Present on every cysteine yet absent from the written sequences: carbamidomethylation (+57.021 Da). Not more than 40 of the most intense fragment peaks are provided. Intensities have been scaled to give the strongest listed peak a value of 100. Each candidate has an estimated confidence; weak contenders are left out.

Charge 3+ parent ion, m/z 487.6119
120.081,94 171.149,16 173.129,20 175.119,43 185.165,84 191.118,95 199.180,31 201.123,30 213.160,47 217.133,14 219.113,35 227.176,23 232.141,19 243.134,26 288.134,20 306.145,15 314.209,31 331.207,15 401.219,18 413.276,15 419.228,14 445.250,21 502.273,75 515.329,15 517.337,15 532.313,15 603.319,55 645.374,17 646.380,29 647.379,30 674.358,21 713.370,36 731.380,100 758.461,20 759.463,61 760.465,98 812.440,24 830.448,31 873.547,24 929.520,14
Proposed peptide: AFSLIVVGATGNVGR
How sure: firm, 99%
Modified residues: none | Mass error: -0.6 ppm | Explained intensity: 74% | Bonds covered: 13 of 14 | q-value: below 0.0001 | Protein: Oxidoreductase (FRAAL4040, Q0RII6) | Residues: 2-16 | Neutral mass: 1459.814 Da
Fragment annotation: imm(F) (120.081); int(SL-CO) (173.129); y1 (175.119); int(IV-CO) (185.165); a2 (191.118); int(LI-CO) (199.180); int(SL) (201.123); int(IV) (213.160); b2 (219.113); int(LI) (227.176); y2 (232.141); b3-H2O (288.134); b3 (306.145); int(SLI) (314.209); y3 (331.207); b4-H2O (401.219); int(SLIV) (413.276); b4 (419.228); y4 (445.250); y5 (502.273); b5 (532.313); y6 (603.319); y7 (674.358); y8-H2O (713.370); y8 (731.380); y9-H2O (812.440); y9 (830.448); y10 (929.520)

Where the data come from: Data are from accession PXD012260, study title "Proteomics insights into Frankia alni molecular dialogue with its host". Species of origin: Frankia alni ACN14a. Experimental condition: strain: ACN14a. The digesting enzyme was trypsin. For these measurements the instrument was Q Exactive.